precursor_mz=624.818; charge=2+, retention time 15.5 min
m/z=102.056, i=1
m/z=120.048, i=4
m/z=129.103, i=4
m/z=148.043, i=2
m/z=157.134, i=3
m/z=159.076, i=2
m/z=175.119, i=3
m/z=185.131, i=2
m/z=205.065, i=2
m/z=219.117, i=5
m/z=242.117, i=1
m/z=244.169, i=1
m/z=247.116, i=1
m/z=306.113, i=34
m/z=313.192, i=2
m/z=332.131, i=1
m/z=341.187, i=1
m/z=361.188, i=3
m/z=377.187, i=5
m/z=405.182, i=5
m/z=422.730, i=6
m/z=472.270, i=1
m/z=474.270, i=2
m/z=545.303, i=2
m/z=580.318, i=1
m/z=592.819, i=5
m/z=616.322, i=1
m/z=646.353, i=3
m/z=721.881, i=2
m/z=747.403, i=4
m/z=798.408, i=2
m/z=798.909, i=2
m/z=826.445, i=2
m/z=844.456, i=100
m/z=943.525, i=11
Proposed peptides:
1. TGM[Oxidation]VPTTAIGER	0.99
Mods: oxidation on M3; Bond coverage: 9 of 11; Specificity: one end was not made by the enzyme; Order not fixed by the main ion series: T1-G2, G10-E11
Labelled peaks: 102.06 [E immonium]; 157.13 [int AI-CO]; 159.08 [b2]; 175.12 [y1]; 185.13 [int AI]; 205.07 [int GM[Oxidation]]; 306.11 [b3]; 361.19 [y3]; 377.19 [a4]; 405.18 [b4]; 422.73 [y8^2]; 472.27 [y9^2]; 474.27 [y4]; 545.30 [y5]; 592.82 [p-CH4SO^2]; 646.35 [y6]; 747.40 [y7]; 826.45 [y8-H2O]; 844.46 [y8]; 943.53 [y9]

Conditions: Species sampled: Desulfofundulus sp. TPOSR. Sample details: strain: TPOSR (DSM 110707); genome: GCF_011393055.1; material: cells; treatment: lactate (20 mM) as electron donor; time: mid-exponential phase. The protease here was trypsin. MS2 spectra: HCD, acquired on Orbitrap Exploris 480.